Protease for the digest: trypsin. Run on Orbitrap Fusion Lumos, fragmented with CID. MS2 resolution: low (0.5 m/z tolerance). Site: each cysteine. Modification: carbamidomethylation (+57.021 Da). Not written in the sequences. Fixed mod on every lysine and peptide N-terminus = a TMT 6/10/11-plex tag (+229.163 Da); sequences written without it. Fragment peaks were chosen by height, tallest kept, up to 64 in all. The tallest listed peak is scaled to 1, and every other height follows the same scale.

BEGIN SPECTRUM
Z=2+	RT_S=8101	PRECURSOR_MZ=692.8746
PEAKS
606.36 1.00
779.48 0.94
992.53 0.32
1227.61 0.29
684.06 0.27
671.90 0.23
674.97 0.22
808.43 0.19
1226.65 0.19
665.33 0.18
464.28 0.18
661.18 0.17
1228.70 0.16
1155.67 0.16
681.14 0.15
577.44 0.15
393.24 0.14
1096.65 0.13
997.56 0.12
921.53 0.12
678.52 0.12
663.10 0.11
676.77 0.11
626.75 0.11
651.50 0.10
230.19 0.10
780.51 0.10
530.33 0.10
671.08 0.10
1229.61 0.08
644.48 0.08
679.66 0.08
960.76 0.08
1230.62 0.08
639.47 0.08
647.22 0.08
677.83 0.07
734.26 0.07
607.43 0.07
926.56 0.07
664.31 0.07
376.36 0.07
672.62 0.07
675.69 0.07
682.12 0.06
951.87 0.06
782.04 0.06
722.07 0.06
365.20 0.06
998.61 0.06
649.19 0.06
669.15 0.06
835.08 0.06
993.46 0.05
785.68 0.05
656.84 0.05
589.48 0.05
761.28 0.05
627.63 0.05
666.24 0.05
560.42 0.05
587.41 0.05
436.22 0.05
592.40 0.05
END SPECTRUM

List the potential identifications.
YAISDFAVGGR, probability 99%

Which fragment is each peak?
606.36: y6, 779.48: b5, 992.53: y10, 684.06: precursor-18(2+), 808.43: y8, 464.28: b2, 577.44: b3, 393.24: b1, 1096.65: b8, 997.56: b7, 921.53: y9, 230.19: y5(2+), 780.51: b5 13C, 607.43: y6 13C, 926.56: b6, 365.20: a1, 998.61: b7 13C, 993.46: y10 13C, 436.22: a2

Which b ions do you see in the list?
b1, b2, b3, b5, b6, b7 and b8.

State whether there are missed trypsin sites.
No, none.

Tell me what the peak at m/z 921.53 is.
Identity of m/z 921.53: y9 - the last 9 residues (ISDFAVGGR), charge 1+.

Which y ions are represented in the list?
y5, y6, y8, y9 and y10.